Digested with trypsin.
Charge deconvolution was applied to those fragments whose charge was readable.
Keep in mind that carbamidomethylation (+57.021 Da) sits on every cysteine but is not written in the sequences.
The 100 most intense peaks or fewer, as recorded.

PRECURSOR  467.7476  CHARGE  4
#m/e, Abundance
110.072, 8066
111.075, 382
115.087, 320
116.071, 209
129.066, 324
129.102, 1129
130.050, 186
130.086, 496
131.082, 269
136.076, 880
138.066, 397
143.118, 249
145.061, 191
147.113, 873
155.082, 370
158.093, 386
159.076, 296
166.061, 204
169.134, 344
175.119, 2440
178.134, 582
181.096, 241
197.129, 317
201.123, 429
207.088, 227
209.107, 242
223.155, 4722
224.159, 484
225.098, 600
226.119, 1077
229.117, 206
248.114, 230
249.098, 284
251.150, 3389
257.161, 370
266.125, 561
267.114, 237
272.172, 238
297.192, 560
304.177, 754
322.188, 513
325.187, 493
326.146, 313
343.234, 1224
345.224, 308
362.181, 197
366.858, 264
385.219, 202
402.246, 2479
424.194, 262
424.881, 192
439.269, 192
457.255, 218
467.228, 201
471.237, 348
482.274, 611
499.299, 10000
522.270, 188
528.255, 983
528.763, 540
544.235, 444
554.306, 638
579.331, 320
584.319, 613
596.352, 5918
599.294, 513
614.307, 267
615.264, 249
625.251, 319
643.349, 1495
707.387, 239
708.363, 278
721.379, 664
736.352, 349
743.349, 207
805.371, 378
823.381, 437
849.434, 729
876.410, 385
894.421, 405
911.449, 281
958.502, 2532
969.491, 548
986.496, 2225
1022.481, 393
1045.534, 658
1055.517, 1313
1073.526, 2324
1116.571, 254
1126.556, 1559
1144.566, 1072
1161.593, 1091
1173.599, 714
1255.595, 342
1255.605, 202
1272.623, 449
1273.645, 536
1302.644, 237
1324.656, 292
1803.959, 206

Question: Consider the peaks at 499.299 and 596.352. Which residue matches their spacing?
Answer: Taking the difference yields 97.053, in agreement with proline (P), residue mass 97.053.

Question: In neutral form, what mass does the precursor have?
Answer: Computed: 1866.961 Da. Method: (m/z − 1.00728) × 4.

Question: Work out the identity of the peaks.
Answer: 110.072 (Imm-H), 111.075 (Imm-H iso1), 129.066 (int GA), 131.082 (int SA-CO), 136.076 (Imm-Y), 155.082 (int PG), 158.093 (y1-NH3), 159.076 (int SA), 175.119 (y1), 207.088 (int HS-H2O), 223.155 (a2), 224.159 (a2 iso1), 225.098 (int HS), 226.119 (int QP), 251.150 (b2), 257.161 (y2-NH3), 266.125 (int HQ), 304.177 (b3-H2O), 322.188 (b3), 325.187 (int PGAV), 345.224 (y3), 385.219 (y4-NH3), 402.246 (y4), 424.194 (int QHSA), 424.881 (b11+++), 471.237 (int AYVH), 482.274 (y5-NH3), 499.299 (y5), 528.255 (int YVHQ), 579.331 (y6-NH3), 584.319 (b5), 596.352 (y6), 707.387 (y7-NH3), 721.379 (b6), 849.434 (b7), 958.502 (a8), 986.496 (b8), 1045.534 (a9), 1055.517 (b9-H2O), 1073.526 (b9), 1116.571 (a10), 1126.556 (b10-H2O), 1144.566 (b10), 1255.595 (b11-NH3), 1272.623 (b11)

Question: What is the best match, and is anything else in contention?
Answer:
* HIAYVHQHSAQPPGAVR [secure, 99%]

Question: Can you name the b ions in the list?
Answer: b2, b3, b5, b6, b7, b8, b9, b10 and b11.